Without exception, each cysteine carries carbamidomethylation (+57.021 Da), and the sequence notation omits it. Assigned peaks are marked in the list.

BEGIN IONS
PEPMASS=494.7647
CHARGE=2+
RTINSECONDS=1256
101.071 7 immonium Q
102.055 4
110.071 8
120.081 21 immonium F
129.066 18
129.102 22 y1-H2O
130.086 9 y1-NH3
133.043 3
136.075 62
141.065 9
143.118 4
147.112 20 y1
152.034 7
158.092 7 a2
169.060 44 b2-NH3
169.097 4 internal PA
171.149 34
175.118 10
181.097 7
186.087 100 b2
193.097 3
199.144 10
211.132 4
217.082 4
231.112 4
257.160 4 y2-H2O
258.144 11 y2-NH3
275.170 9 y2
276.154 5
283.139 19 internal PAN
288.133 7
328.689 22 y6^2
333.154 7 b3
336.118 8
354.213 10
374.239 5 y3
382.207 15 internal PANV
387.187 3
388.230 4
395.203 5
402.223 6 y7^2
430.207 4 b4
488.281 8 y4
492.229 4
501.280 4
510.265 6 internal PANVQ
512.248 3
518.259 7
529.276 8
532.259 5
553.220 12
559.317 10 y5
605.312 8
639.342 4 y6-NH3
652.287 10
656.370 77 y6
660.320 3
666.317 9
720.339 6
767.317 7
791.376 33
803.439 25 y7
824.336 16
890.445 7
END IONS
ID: GQFPANVQK (0.99)
Elemental formula: C44H69N13O13
Monoisotopic mass: 987.5138 Da
Mass error: +1.1 ppm
Protein match: Secreted protein PRY1-like (LOC116302439, A0A6P8IMI0)

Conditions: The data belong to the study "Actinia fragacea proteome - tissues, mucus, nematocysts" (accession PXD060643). Sampled organism(s): Actinia fragacea. Sample conditions: material: nematocysts; extract: SDT buffer protein extract, trypsin digest. For digestion, trypsin was used. Data were collected on Q Exactive HF.